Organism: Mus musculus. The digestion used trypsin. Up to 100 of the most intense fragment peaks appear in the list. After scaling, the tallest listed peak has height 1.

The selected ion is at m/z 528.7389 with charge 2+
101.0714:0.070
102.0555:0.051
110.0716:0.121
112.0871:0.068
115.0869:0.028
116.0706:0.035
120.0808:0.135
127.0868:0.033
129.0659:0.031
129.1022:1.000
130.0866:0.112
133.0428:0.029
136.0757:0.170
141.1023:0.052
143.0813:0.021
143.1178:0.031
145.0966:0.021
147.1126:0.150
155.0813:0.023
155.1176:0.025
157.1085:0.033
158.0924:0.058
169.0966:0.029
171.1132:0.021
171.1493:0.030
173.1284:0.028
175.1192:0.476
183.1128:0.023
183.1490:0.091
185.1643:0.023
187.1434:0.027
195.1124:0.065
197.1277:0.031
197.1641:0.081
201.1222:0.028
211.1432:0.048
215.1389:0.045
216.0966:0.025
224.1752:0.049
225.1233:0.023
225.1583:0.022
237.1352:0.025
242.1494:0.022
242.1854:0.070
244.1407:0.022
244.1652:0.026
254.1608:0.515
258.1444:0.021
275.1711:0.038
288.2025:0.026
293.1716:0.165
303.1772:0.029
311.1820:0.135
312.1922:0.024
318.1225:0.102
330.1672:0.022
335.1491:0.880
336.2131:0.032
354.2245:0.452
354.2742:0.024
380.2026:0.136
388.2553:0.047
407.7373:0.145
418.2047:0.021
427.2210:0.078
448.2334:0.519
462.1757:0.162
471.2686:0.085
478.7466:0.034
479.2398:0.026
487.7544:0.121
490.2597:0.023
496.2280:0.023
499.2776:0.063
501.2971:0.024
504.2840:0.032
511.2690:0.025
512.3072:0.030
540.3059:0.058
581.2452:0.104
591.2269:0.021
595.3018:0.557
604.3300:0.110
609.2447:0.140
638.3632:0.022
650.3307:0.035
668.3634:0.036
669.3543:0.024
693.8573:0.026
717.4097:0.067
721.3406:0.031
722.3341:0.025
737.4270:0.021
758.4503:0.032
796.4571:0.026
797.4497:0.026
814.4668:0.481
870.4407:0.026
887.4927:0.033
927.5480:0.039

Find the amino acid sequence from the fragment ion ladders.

Precursor m/z = 528.7389, charge = 2+, neutral mass = 1055.463 Da.

y series (read from the C-terminus; start 19.018, water plus a proton):
y1 175.1192: +156.1014 = R
y2 335.1491: +160.0299 = C(+57.02)
y3 448.2334: +113.0843 = L/I
y4 595.3018: +147.0684 = F
Subtracting the last y ion from MH+: 461.17 = a stretch of undetermined residues

With a proton (1.007) as the starting point, the b ladder from the N-terminus reads:
b2 254.1608: +253.1535 = a gap, perhaps P + R
b3 311.1820: +57.0212 = G
b4 462.1757: +150.9937 = C(+47.98)
b5 609.2447: +147.0690 = F
b6 722.3341: +113.0894 = L/I
End of the b ladder to MH+ - H2O: 316.13 = a gap, perhaps C(+57.02) + R

These singly charged ions give only part of the sequence: <253.1535>GC[Trioxidation]FLC[Carbamidomethyl]R. Read L as L or I.

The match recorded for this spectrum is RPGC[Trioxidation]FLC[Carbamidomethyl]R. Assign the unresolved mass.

The gap of 253.1535 is RP, calculated 253.154.
Calculated mass 1055.464 Da; observed 1055.463 Da.

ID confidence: 90%
Identified fragments: 175.12: y1 +R, 335.15: y2 +C[Carbamidomethyl], 448.23: y3 +L, 595.30: y4 +F, 254.16: b2 +RP, 311.18: b3 +G, 462.18: b4 +C[Trioxidation], 609.24: b5 +F, 722.33: b6 +L, 157.11: y1-H2O, 158.09: y1-NH3, 318.12: y2-NH3, 237.14: b2-NH3, 293.17: b3-H2O, 127.09: int(PG-CO), 155.08: int(PG), 112.09: immonium R-NH3, 120.08: immonium F, 133.04: immonium C(cam)